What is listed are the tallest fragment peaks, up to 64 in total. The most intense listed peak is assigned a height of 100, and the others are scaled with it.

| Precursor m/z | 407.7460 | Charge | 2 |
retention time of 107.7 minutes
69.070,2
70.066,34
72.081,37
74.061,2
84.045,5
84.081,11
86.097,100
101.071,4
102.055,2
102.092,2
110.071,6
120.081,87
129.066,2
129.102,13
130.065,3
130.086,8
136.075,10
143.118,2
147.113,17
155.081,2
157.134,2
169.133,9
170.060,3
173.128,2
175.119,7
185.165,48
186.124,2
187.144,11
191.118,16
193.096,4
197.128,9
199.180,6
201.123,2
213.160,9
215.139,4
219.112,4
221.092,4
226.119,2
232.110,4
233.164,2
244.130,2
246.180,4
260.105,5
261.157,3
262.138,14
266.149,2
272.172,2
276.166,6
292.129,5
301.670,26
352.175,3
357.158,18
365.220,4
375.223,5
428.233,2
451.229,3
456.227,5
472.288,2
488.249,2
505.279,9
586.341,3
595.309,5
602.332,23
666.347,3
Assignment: VIPVC[Carbamidomethyl]VK
How sure: 0.85
Formula: C37H67N9O9S
Calculated mass: 813.4782 Da
Precursor mass error: -1.0 ppm
Cleavages seen: 4 of 6
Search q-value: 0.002
From protein: 10 kDa heat shock protein, mitochondrial (hspe1, Q6IQI7)
Precursor neutral mass: 813.477 Da
Assigned peaks: 147.113 (y1); 246.180 (y2); 505.279 (y4); 602.332 (y5); 301.670 (y5 2+); 213.160 (b2); 129.102 (y1-H2O); 130.086 (y1-NH3); 488.249 (y4-NH3); 185.165 (a2); 169.133 (int. PV-CO); 197.128 (int. PV); 232.110 (int. VC[Carbamidomethyl]-CO); 260.105 (int. VC[Carbamidomethyl]); 357.158 (int. PVC[Carbamidomethyl]); 456.227 (int. PVC[Carbamidomethyl]V); 70.066 (imm. P); 72.081 (imm. V); 84.081 (imm. K-NH3); 86.097 (imm. L/I)

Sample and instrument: This one is from Danio rerio. Sample details: material: whole brain homogenate. Enzyme: trypsin. The data come from Q Exactive.